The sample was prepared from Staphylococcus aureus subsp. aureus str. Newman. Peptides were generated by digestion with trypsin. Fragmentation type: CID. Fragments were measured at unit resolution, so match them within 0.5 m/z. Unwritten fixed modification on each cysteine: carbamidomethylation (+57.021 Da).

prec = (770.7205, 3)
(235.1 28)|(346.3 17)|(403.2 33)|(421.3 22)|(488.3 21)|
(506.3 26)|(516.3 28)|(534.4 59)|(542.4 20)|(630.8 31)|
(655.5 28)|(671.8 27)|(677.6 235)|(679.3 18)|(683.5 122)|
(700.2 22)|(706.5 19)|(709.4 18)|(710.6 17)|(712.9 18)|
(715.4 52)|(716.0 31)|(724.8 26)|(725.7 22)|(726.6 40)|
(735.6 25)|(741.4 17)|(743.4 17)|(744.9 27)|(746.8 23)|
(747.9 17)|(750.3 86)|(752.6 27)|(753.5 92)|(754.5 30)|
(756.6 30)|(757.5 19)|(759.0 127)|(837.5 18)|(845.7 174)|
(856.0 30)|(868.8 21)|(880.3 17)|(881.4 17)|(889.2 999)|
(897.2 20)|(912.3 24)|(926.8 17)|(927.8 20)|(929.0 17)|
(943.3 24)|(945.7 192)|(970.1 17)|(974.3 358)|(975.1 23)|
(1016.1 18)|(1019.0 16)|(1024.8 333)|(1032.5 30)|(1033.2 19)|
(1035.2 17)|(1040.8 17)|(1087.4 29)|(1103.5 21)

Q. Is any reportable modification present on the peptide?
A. Yes, the following: a heavy SILAC label on R20.

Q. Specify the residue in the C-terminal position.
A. Residue: arginine (R).

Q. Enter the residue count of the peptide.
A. Peptide length = 20 residues.

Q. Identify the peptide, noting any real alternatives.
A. DFTGISFLNLVDFDALYGHR(+10.01)
Match confidence: 0.99

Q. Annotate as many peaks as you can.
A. 403.2 = b4-H2O | 421.3 = b4 | 516.3 = b5-H2O | 534.4 = b5 | 542.4 = y4 | 655.5 = y5 | 677.6 = y18-H2O+++ | 683.5 = y18+++ | 735.6 = b13++ | 750.3 = b7-H2O | 845.7 = y14++ | 889.2 = y15++ | 945.7 = y16++ | 974.3 = y17++ | 1024.8 = y18++ | 1103.5 = y9

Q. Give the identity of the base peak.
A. At m/z 889.2 the ion is y15++, which denotes the last 15 residues (SFLNLVDFDALYGHR), charge 2+.